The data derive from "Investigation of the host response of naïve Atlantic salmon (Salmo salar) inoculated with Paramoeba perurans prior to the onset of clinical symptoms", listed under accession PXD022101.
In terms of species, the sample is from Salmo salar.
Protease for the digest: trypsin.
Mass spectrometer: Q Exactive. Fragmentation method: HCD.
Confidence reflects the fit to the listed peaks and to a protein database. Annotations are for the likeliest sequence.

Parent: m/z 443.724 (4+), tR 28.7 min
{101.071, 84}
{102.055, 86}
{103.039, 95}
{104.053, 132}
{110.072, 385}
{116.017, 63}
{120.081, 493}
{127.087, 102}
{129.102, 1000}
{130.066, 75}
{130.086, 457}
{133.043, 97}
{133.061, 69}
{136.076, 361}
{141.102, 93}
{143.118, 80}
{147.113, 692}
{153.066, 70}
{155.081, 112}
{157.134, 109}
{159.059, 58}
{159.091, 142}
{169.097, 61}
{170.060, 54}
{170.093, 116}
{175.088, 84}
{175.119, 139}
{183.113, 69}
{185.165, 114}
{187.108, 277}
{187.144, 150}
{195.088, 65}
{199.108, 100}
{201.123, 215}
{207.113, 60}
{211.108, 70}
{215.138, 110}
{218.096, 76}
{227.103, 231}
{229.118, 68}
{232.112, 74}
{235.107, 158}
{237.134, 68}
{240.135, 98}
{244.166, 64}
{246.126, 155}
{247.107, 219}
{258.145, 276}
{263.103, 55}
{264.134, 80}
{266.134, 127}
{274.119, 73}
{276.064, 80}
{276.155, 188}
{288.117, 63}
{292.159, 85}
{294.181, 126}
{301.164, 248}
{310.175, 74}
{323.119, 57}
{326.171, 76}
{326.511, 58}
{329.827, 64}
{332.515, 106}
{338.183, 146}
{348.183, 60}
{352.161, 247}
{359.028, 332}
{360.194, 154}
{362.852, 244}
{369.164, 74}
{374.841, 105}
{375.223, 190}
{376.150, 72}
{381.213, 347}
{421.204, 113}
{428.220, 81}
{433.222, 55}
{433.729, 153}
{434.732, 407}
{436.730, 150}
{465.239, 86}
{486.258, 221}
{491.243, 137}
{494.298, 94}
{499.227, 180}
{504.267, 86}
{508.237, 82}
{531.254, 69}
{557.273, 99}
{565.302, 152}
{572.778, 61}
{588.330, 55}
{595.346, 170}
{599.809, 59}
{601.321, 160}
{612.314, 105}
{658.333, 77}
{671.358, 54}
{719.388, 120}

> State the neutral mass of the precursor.
(m/z − 1.00728) × 4 = 1770.867 Da.

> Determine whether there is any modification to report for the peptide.
Yes, the peptide is modified: carbamidomethylation on C8.

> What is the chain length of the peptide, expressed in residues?
The peptide has 15 residues.

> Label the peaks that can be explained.
y1 +K 147.113
y2 +E 276.155
y3 +V 375.223
y4 +E 504.267
y5 +P 601.321
y5^2 301.164
y6 +G 658.333
b3 +DVH 352.161
b4 +F 499.227
b5 +L 612.314
b7^2 +KD 428.220
b8^2 +C[Carbamidomethyl] 508.237
y1-H2O 129.102
y1-NH3 130.086
y2-H2O 258.145
y2-NH3^2 130.066
y4-H2O 486.258
y5-H2O^2 292.159
a2 187.108
internal PEV 326.171
E immonium 102.055
H immonium 110.072
F immonium 120.081
C(cam) immonium 133.043

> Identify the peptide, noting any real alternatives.
DVHFLKDC[Carbamidomethyl]VGPEVEK
Confidence: near certain, 99%

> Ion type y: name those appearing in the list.
y1, y2, y3, y4, y5 and y6.

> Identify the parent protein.
Phosphoglycerate kinase (pgk1, B5DFX8), residues 92 to 106.

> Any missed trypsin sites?
missed=1; after K6.